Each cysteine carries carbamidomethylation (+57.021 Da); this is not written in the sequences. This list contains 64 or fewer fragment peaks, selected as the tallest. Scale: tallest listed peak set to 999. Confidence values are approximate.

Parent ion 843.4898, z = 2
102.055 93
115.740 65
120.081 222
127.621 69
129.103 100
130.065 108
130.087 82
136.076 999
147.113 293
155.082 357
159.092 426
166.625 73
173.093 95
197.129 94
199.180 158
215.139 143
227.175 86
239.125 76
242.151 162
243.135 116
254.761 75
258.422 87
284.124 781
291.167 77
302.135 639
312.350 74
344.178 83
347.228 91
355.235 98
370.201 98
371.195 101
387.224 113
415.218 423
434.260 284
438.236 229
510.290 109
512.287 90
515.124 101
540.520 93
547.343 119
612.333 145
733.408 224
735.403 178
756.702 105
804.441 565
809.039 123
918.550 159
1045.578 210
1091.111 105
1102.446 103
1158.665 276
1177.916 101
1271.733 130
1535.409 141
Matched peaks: y(1)+ = 147.113, y(3)+ = 347.228, y(4)+ = 434.260, y(5)+ = 547.343, y(7)+ = 733.408, y(8)+ = 804.441, y(10)+ = 1045.578, y(11)+ = 1158.665, y(12)+ = 1271.733, b(2)+ = 173.093, b(3)+ = 302.135, b(4)+ = 415.218, y(1)-H2O+ = 129.103, y(1)-NH3+ = 130.087, b(2)-H2O+ = 155.082, b(3)-H2O+ = 284.124, b(5)-H2O+ = 510.290, a(4)+ = 387.224, internal IL-CO = 199.180, internal EI-CO = 215.139, internal IL = 227.175, internal LQ = 242.151, internal EI = 243.135, internal TEI = 344.178, internal LLQ = 355.235, internal IAGE = 371.195, immonium E = 102.055
Peptide: ATEILLQIAGELSSIK
Estimated confidence: 99%
Calculated mass: 1684.9611 Da
Bonds covered: 11 of 15
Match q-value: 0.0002

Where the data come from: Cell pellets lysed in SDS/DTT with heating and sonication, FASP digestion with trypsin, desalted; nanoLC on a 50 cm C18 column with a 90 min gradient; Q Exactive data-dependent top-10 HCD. Recorded for this sample: organism: Treponema pedis; material: cell pellet. Proteolysis was carried out with trypsin. Which instrument? Q Exactive.